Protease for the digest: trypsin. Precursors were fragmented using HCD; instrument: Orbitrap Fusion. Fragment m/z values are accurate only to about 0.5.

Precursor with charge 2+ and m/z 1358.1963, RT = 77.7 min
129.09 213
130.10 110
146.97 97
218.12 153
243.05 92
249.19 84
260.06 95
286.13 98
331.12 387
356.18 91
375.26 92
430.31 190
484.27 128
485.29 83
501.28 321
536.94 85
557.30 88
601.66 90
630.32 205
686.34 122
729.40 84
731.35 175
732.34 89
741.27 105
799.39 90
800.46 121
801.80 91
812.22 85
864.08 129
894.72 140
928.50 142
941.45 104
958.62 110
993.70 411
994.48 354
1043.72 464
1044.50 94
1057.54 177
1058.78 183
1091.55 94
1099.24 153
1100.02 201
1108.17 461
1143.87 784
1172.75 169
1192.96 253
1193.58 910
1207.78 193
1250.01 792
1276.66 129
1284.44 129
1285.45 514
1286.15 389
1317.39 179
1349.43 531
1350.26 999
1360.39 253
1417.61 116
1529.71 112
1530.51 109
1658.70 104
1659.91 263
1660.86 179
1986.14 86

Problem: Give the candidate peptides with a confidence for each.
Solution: NKELMDNMRNVALEEQAVEAVLAK
Estimated confidence: 99%

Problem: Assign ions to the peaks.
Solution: 146.97 (y1), 218.12 (y2), 331.12 (y3), 430.31 (y4), 501.28 (y5), 630.32 (y6), 729.40 (y7), 800.46 (y8), 928.50 (y9), 1057.54 (y10), 686.34 (y13 2+), 1172.75 (y21 2+), 243.05 (b2), 731.35 (b6), 1529.71 (b13), 1658.70 (b14), 958.62 (b16 2+), 1043.72 (b18 2+), 1108.17 (b19 2+), 1143.87 (b20 2+), 1250.01 (b22 2+), 1285.45 (b23 2+), 129.09 (y1-H2O), 484.27 (y5-NH3), 1349.43 (parent-H2O 2+), 732.34 (b6 M+1)

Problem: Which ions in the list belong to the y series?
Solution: y1, y2, y3, y4, y5, y6, y7, y8, y9, y10, y13 and y21.

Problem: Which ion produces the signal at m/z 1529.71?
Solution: m/z 1529.71: b13, the first 13 residues (NKELMDNMRNVAL), charge 1+.

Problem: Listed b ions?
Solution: b2, b6, b13, b14, b16, b18, b19, b20, b22 and b23.